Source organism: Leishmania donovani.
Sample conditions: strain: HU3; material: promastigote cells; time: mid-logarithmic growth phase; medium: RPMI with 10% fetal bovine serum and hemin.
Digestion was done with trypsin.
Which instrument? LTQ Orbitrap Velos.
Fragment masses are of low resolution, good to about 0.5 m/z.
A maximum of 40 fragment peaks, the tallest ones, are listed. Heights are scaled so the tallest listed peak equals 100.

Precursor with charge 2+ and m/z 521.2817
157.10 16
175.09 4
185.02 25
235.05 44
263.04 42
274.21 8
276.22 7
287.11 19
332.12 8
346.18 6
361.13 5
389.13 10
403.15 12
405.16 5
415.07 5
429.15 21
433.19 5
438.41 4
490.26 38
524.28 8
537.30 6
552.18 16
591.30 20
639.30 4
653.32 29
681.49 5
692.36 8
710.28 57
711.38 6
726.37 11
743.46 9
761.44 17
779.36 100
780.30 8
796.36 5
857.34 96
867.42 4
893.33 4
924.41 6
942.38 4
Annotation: y_1+ 175.09, y_2+ 274.21, y_3+ 403.15, y_4+ 490.26, y_5+ 653.32, y_6+ 710.28, y_7+ 857.34, y_7++ 429.15, b_2+ 185.02, b_3+ 332.12, b_4+ 389.13, b_5+ 552.18, b_6+ 639.30, b_8+ 867.42, y_6-H2O+ 692.36, a_2+ 157.10, a_4+ 361.13, y_6+ isotope 711.38
What it could be:
1. ALFGYSEVR (confidence 0.90)
Modified residues: none; Molecular formula: C48H72N12O14; Calculated monoisotopic mass: 1040.5291 Da; Matched intensity: 52%; Cleavages seen: 7 of 8; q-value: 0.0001